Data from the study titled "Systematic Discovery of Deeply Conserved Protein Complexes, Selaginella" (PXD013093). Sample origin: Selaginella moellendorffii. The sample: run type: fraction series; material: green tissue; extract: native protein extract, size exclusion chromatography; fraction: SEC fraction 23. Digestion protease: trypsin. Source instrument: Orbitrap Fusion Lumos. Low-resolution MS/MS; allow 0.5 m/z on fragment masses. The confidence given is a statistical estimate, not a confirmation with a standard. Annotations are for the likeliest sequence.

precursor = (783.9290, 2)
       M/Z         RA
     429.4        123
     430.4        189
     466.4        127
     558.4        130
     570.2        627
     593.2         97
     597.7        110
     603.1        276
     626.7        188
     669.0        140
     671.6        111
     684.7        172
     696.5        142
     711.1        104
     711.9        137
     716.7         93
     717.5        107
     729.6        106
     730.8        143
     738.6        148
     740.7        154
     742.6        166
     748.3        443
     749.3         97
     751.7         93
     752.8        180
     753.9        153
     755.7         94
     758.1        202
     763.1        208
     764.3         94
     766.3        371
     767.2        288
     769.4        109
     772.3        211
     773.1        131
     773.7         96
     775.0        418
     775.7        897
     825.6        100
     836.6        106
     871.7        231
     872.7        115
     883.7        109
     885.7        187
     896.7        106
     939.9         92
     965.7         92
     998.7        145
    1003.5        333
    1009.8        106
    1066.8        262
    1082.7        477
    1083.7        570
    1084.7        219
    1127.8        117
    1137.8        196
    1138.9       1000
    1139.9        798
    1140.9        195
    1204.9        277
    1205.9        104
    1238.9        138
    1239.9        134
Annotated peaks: 430.4 is y4; 558.4 is y5 +Q; 671.6 is y6 +L; 742.6 is y7 +A; 871.7 is y8 +E; 1138.9 is y11 +PGL; 570.2 is y11^2; 626.7 is y12^2 +L; 429.4 is b4; 696.5 is b7 +PGL; 825.6 is b8 +E; 896.7 is b9 +A; 1009.8 is b10 +L; 1137.8 is b11 +Q; 1238.9 is b12 +T; 775.0 is precursor-H2O^2; 872.7 is y8 iso1; 1139.9 is y11 iso1; 1239.9 is b12 iso1
Putative peptide: VSELPGLEALQTPGR
Confidence: very high, 99%
Precursor mass error: +1.4 ppm; Bonds covered: 8 of 14; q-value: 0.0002; Neutral mass: 1565.843 Da; Stretches of unproven order: V1-E3, P5-L7, P13-R15